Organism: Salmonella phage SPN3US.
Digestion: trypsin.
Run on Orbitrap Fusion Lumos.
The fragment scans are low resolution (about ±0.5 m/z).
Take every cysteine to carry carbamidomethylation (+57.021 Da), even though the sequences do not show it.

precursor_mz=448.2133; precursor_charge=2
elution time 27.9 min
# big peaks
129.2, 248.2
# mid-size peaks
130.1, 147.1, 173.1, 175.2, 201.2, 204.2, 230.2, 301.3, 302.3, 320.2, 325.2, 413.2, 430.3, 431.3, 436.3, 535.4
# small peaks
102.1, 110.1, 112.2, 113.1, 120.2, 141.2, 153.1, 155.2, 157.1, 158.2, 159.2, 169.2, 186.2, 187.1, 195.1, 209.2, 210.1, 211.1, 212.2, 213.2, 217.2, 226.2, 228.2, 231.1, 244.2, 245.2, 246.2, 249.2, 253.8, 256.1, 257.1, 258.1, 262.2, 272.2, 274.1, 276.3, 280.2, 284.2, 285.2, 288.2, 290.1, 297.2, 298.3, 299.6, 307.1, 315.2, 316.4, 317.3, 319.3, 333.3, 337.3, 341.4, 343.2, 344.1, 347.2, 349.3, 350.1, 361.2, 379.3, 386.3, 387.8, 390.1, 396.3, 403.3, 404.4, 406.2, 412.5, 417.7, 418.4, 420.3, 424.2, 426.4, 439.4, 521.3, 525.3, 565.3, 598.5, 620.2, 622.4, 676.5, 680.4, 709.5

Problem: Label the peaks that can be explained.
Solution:
a1: 102.1
y1-H2O: 129.2
y1: 147.1
b2-H2O: 169.2
b2: 187.1
y2-H2O: 230.2
y2: 248.2
b3-H2O: 256.1
b3: 274.1
b4-H2O: 343.2
y3: 379.3
y4: 436.3
y5: 535.4
y6: 622.4
y7: 709.5

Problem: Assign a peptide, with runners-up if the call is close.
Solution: EGSSVGMTK (99%)

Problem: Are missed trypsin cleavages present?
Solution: None were missed.

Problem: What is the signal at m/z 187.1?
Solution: The peak at m/z 187.1 is b2: the first 2 residues (EG), charge 1+.